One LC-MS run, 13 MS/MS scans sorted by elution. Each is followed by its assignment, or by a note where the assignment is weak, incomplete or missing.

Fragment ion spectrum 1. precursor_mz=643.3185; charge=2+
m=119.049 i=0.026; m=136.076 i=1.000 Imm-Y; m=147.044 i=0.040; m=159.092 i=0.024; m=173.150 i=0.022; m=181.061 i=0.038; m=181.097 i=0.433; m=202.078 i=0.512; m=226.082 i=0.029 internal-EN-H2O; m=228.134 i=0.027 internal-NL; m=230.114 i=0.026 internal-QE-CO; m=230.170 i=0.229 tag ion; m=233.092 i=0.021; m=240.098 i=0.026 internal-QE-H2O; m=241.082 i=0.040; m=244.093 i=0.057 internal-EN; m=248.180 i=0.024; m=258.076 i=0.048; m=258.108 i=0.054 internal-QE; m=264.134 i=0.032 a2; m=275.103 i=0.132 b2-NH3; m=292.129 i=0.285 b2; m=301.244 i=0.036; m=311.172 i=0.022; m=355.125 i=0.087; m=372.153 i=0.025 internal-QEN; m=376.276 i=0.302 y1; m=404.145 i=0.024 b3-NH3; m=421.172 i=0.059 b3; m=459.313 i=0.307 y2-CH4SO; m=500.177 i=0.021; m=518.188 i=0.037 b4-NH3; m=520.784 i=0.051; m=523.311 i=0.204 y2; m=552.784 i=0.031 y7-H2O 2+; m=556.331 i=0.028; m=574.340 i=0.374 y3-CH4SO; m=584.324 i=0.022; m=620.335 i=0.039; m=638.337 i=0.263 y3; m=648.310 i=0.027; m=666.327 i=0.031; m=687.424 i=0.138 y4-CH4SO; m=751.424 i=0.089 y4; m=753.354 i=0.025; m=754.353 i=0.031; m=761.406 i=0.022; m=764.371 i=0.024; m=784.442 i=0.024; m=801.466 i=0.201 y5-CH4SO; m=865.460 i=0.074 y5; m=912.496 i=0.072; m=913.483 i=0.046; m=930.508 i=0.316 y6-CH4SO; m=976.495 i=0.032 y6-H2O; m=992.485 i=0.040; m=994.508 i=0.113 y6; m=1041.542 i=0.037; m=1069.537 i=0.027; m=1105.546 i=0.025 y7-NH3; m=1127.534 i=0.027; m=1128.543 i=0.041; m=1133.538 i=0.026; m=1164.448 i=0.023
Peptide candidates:
- YQENLDM[Oxidation]K[TMT6plex]	secure, 99%

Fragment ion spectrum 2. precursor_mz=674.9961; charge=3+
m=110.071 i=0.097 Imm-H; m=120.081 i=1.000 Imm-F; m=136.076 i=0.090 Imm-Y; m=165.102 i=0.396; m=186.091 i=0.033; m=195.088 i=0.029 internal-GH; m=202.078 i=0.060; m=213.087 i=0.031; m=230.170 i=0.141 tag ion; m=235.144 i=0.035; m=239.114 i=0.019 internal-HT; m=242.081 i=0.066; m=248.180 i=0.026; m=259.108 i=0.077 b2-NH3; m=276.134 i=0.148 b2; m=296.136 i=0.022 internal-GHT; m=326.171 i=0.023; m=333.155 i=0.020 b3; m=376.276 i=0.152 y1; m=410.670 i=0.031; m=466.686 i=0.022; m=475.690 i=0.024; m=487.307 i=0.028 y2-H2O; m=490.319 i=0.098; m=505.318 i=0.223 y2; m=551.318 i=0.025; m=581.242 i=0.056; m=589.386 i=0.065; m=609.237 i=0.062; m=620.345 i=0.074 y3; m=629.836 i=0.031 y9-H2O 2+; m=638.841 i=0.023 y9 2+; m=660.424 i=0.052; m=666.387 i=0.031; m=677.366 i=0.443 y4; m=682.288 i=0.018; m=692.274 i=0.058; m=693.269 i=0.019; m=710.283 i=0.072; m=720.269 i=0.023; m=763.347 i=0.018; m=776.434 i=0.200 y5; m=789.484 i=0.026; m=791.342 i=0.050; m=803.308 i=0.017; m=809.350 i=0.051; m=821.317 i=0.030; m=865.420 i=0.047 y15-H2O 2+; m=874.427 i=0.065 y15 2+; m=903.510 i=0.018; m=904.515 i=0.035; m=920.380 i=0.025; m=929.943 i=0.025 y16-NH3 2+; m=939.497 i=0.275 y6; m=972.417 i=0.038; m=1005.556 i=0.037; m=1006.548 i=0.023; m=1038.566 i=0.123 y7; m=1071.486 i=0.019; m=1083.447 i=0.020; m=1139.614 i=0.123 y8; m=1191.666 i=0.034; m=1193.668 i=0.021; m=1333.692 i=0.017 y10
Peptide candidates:
- FQGGDNAGHTVYVGDEK[TMT6plex]	secure, 99%

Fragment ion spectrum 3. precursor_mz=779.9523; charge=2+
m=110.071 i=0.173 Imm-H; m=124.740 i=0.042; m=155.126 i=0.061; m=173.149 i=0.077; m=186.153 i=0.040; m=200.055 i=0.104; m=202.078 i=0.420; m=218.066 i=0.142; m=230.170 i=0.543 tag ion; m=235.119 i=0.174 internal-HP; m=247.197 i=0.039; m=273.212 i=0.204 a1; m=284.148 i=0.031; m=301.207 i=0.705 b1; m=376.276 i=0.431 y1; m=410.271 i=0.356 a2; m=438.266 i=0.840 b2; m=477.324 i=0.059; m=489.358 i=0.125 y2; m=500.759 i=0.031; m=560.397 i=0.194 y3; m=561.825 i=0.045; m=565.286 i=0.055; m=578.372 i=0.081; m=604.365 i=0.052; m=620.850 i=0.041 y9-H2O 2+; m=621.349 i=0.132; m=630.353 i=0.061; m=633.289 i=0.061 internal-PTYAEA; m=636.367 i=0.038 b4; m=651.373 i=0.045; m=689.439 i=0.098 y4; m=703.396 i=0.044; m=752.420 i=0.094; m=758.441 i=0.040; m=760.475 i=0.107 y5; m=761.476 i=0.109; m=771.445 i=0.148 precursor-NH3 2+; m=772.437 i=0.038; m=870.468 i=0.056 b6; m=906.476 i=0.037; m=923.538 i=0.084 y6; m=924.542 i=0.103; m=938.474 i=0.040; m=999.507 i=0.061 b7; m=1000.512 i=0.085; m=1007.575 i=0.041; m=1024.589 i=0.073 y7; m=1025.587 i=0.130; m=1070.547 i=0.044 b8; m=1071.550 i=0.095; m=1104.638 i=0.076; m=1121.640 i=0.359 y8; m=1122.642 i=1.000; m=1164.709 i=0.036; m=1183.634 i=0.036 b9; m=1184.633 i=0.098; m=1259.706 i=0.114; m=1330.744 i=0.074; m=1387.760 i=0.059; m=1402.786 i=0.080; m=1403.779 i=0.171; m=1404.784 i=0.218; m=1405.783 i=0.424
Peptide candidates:
- [TMT6plex]-AHPTYAEAIK[TMT6plex]	secure, 99%

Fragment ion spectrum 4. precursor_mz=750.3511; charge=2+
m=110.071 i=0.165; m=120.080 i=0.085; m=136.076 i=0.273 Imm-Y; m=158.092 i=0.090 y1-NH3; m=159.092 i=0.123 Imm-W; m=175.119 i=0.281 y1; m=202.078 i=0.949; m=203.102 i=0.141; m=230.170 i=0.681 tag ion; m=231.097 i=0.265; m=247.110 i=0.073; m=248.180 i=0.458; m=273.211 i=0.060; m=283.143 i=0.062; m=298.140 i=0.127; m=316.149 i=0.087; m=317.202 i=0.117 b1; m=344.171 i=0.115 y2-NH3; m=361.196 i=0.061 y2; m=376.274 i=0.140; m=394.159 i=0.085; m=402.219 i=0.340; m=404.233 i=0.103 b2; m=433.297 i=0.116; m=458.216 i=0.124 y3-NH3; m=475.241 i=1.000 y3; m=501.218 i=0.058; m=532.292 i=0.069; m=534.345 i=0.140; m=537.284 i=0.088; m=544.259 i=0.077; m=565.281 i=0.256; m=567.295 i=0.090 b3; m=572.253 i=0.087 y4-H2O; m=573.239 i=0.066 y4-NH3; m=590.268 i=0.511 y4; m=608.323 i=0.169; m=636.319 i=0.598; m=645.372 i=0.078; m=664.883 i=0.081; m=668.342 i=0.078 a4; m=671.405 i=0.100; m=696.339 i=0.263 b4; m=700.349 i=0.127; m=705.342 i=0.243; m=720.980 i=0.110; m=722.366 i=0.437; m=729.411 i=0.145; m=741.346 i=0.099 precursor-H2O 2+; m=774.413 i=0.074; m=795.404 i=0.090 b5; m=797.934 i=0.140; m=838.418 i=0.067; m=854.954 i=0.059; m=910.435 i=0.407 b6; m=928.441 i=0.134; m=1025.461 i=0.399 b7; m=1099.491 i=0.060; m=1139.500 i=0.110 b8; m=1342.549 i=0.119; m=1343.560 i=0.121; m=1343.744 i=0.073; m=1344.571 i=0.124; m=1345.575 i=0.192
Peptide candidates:
- [TMT6plex]-SSYEVN[Deamidated]N[Deamidated]NWR	secure, 99%

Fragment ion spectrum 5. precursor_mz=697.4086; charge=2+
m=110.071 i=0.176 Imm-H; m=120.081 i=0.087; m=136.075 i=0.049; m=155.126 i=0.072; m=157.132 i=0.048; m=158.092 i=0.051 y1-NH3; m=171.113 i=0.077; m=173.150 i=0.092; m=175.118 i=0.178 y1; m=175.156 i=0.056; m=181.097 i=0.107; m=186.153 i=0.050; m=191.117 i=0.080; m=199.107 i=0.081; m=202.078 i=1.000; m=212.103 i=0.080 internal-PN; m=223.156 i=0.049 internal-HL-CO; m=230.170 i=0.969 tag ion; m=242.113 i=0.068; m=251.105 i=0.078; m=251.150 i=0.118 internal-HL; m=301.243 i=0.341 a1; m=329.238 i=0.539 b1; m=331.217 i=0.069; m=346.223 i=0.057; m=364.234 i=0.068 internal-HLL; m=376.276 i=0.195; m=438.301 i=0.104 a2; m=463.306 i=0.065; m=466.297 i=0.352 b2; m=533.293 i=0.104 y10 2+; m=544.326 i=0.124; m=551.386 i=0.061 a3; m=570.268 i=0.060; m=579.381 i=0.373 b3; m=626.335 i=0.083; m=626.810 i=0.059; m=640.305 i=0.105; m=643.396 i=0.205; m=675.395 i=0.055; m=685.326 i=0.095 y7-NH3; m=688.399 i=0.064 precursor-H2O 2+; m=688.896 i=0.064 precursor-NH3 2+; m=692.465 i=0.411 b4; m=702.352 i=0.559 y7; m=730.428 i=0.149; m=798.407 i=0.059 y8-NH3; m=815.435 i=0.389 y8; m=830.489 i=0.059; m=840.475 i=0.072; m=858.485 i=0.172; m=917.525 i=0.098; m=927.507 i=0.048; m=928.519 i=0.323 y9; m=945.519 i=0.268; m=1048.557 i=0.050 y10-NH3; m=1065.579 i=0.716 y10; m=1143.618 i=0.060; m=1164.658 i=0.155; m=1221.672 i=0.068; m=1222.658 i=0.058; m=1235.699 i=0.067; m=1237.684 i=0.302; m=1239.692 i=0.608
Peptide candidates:
- [TMT6plex]-VHLLPNTSGAR	secure, 99%

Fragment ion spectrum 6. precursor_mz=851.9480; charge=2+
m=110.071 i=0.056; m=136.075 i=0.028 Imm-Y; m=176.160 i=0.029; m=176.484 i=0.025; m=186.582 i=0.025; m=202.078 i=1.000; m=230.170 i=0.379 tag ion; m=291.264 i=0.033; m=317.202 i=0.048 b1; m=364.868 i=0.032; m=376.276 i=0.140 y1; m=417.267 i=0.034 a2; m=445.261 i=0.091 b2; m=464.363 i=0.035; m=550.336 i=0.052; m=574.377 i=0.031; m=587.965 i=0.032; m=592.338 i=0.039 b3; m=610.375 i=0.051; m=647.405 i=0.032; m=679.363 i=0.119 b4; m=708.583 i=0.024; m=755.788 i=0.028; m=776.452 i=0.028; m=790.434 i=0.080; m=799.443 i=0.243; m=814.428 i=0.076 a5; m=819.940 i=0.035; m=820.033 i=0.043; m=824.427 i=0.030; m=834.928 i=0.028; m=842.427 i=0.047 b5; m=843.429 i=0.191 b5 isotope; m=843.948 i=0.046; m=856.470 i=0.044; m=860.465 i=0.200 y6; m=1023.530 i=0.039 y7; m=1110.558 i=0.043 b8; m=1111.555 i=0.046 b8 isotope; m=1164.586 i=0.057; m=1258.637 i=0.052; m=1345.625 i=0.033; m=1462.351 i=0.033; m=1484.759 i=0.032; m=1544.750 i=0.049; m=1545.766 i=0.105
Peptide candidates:
- [TMT6plex]-SQFSYPNGSEK[TMT6plex] at M+1	secure, 99%

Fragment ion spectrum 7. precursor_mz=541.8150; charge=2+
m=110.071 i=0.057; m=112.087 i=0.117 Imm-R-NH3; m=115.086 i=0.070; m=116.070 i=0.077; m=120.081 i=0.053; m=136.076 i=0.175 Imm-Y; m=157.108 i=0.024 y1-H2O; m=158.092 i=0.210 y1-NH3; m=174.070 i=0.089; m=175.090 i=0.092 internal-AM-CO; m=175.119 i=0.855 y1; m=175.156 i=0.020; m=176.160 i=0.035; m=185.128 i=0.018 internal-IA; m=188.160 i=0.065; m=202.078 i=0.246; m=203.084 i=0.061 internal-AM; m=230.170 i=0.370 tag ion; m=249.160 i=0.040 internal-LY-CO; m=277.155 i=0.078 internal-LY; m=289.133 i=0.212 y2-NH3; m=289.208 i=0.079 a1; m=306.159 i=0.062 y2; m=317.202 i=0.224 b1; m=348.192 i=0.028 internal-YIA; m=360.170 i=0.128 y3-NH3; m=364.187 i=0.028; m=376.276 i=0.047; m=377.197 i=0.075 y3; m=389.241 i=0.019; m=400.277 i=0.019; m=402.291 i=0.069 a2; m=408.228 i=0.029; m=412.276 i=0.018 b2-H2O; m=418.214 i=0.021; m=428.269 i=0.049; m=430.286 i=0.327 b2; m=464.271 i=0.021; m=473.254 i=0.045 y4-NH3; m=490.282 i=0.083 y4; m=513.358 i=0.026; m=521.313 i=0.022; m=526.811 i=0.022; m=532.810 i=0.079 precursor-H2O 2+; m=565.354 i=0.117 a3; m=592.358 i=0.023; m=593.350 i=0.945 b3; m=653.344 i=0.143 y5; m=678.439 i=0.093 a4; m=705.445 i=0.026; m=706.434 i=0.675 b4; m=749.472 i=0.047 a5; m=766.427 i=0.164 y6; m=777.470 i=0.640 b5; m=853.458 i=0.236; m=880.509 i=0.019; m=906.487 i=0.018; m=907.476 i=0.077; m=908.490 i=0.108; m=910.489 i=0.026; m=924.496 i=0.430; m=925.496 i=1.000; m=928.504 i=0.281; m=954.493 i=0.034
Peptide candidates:
- [TMT6plex]-SLYIAMR	secure, 99%

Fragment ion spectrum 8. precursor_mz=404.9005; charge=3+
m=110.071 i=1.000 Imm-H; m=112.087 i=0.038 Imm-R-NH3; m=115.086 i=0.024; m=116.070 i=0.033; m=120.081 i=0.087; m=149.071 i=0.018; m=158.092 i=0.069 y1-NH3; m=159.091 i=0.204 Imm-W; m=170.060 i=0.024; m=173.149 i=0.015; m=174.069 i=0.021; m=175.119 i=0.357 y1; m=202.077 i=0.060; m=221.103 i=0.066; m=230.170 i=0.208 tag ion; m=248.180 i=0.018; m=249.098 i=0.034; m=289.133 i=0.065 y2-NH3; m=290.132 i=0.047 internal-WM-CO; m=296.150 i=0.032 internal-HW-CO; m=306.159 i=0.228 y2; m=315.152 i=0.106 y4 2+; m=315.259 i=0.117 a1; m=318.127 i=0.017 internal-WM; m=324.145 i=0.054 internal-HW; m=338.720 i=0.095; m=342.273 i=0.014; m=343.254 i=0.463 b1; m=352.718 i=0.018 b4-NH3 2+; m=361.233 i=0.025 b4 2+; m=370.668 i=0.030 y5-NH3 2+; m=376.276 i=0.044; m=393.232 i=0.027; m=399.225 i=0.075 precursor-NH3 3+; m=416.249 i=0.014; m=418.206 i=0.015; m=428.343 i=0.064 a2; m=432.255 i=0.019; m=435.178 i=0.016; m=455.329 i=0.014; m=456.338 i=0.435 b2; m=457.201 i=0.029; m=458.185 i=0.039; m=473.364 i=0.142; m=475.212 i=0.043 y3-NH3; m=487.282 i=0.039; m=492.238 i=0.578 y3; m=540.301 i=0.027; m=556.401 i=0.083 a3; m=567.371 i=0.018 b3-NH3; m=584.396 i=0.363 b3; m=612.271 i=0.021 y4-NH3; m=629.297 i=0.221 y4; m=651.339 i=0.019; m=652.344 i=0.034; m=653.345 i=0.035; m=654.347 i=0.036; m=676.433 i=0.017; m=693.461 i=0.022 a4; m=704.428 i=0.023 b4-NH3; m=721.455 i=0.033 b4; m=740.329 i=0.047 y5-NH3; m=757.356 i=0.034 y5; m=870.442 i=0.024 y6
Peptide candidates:
- [TMT6plex]-LLQHWMR	secure, 99%

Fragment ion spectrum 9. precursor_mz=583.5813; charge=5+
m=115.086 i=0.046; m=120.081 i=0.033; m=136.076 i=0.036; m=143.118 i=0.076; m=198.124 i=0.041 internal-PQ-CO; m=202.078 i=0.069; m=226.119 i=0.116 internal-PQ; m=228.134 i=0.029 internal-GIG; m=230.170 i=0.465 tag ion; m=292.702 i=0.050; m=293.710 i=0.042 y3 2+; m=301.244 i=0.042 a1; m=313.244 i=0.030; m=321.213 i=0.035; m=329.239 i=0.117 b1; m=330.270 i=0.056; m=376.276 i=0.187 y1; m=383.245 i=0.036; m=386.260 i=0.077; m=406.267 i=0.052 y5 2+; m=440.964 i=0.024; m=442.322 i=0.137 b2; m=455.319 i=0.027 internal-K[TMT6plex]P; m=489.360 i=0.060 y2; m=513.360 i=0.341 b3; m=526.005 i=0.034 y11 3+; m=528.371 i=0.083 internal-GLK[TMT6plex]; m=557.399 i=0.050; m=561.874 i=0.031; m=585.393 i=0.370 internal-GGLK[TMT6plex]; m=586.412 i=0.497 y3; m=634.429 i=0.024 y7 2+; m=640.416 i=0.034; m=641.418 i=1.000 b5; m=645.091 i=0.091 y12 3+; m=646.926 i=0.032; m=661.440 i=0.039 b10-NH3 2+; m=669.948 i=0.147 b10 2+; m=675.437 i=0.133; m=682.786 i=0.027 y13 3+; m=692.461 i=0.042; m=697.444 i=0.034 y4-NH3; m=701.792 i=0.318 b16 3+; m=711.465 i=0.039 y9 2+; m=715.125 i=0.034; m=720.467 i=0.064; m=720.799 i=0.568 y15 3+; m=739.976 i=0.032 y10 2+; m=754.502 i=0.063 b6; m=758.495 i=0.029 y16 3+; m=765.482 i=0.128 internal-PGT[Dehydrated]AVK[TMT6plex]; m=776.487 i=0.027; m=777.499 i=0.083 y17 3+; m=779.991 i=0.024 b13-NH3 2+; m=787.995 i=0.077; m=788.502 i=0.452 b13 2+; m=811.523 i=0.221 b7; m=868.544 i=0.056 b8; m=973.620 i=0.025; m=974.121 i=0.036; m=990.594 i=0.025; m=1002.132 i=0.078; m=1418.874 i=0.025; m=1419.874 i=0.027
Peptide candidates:
- [TMT6plex]-VIAAGIGGLK[TMT6plex]PGT[Dehydrated]AVK[TMT6plex]PQPIK[TMT6plex]	favoured, 80%
- something else	outside chance, 20%

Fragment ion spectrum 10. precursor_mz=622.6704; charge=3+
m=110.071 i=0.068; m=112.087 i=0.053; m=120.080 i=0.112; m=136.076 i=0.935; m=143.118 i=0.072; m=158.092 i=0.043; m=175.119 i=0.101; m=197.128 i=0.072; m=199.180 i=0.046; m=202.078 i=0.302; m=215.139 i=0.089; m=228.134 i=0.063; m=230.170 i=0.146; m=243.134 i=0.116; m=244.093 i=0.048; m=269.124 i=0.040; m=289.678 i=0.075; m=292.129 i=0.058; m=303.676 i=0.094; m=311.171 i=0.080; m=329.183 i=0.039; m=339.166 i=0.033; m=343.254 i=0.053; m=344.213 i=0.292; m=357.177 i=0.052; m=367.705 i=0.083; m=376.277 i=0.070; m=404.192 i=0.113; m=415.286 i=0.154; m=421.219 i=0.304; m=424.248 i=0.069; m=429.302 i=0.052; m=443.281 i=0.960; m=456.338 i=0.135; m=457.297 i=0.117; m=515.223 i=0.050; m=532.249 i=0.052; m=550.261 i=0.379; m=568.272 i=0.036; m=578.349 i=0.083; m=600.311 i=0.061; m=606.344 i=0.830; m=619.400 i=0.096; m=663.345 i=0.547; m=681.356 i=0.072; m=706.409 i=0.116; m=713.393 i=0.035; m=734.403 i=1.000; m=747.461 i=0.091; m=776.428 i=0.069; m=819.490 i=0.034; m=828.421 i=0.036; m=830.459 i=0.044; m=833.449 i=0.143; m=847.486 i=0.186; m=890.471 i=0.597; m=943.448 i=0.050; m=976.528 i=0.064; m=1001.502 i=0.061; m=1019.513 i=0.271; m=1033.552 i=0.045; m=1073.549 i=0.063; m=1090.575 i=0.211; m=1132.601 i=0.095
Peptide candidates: unassigned

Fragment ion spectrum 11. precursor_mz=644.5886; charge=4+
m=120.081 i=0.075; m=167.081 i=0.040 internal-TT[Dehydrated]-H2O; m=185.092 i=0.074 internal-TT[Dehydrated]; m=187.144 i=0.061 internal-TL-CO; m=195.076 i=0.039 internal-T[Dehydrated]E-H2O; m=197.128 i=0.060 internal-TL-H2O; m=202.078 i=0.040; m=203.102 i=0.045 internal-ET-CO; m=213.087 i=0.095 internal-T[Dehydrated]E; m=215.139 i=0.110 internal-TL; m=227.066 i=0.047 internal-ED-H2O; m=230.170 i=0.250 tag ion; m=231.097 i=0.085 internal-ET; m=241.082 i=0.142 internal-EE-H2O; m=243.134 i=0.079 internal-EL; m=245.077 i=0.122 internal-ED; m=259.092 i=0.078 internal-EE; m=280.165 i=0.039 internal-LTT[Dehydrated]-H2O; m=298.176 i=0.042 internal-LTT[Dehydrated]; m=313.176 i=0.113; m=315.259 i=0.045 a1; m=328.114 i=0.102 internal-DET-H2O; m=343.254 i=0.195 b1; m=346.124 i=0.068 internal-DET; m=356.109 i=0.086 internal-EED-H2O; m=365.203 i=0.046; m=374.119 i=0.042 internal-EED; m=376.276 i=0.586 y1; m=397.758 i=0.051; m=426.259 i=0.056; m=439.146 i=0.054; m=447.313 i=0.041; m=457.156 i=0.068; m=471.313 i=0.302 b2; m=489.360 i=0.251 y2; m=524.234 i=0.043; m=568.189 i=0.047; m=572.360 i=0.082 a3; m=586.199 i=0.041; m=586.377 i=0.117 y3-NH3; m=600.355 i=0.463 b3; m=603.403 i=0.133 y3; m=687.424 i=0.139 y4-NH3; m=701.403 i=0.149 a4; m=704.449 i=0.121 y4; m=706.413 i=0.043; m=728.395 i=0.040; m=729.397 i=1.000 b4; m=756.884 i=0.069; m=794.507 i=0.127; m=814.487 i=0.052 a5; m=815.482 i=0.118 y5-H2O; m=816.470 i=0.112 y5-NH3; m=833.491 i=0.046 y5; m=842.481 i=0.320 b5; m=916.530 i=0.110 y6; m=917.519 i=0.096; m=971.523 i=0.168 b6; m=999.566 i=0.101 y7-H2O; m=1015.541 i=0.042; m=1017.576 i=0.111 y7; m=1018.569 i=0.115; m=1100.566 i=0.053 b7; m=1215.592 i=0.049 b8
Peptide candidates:
- [TMT6plex]-LQEELEEDETLTT[Dehydrated]ETNLK[TMT6plex]	favoured, 70%
- [TMT6plex]-LQEELEEDETLT[Dehydrated]TETNLK[TMT6plex]	outside chance, 15%
- something else	outside chance, 15%
These differ only in where the modification sits.

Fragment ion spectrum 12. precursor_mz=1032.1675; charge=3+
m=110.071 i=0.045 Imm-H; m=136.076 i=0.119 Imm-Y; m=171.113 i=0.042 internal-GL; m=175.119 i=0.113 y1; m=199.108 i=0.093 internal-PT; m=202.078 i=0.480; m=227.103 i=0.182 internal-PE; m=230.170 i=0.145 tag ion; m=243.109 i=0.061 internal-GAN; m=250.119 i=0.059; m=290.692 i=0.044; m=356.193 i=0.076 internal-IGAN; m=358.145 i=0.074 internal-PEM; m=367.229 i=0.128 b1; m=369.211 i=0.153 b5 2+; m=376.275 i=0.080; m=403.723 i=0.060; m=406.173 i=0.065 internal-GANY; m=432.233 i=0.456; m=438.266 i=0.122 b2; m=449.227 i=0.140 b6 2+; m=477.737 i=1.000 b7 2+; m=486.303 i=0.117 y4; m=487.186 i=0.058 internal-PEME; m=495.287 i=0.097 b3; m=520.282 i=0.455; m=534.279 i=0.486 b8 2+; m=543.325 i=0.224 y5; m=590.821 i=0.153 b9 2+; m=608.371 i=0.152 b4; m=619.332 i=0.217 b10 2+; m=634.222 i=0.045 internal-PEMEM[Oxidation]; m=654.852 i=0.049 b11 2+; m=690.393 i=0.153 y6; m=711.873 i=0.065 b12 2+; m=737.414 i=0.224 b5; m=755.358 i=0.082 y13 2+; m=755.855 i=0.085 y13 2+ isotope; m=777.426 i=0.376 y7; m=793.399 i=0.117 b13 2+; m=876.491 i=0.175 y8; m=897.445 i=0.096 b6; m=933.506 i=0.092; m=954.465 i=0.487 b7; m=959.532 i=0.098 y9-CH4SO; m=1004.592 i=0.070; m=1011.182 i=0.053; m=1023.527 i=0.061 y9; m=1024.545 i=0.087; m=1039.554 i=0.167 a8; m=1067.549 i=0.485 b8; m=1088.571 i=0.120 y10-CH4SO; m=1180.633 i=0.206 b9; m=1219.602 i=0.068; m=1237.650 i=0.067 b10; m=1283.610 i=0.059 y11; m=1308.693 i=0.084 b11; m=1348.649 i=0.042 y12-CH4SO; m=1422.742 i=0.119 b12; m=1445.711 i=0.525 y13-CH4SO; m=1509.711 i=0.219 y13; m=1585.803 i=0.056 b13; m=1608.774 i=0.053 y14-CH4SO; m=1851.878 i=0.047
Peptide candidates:
- [TMT6plex]-HAGLEC[Carbamidomethyl]GIIGANYPEMEM[Oxidation]VSFGPTIR	probable, 90%
- [TMT6plex]-HAGLEC[Carbamidomethyl]GIIGANYPEM[Oxidation]EMVSFGPTIR	outside chance, 5%
These differ only in where the modification sits.

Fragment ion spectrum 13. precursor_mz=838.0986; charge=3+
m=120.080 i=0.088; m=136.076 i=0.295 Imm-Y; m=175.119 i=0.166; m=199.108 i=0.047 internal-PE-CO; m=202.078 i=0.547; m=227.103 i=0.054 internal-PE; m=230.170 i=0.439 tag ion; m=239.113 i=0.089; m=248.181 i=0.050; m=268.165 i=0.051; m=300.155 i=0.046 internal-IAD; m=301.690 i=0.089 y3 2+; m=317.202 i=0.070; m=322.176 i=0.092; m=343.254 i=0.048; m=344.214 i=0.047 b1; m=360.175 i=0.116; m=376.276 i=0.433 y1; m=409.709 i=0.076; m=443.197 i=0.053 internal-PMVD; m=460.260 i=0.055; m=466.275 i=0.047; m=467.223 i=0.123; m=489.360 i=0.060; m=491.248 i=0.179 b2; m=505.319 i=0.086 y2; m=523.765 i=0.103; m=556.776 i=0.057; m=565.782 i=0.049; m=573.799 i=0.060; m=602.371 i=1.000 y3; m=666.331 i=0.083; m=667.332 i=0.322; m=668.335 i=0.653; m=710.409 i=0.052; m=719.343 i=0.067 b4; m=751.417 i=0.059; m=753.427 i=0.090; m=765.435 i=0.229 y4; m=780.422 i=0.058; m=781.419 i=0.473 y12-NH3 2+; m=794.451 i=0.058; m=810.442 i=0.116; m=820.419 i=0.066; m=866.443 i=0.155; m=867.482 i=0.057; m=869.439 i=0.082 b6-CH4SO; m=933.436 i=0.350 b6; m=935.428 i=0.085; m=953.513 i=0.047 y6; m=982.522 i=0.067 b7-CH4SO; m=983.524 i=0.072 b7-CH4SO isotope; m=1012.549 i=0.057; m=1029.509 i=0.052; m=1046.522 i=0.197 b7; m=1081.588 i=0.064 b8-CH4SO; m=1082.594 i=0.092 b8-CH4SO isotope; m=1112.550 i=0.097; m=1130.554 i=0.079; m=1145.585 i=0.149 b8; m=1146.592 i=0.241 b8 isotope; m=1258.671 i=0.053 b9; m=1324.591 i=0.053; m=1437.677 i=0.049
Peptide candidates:
- [TMT6plex]-NM[Oxidation]PMVDLVIADNSTYPEK[TMT6plex] at M+1	favoured, 80%
- [TMT6plex]-NM[Oxidation]PMVDLVIADN[Deamidated]STYPEK[TMT6plex]	outside chance, 15%
The extra dalton could be deamidation or an isotope peak.

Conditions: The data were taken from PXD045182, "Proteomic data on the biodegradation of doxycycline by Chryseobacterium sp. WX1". The biological source of the sample is Chryseobacterium sp. P567. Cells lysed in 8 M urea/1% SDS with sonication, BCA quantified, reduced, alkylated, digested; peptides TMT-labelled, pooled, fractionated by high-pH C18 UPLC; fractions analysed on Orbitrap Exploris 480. Experimental condition: strain: WX1; material: cells; time: 24 h; medium: doxycycline degradation medium. Digestion enzyme: trypsin. The fragmentation method was HCD, and the measurements were made on Orbitrap Exploris 480.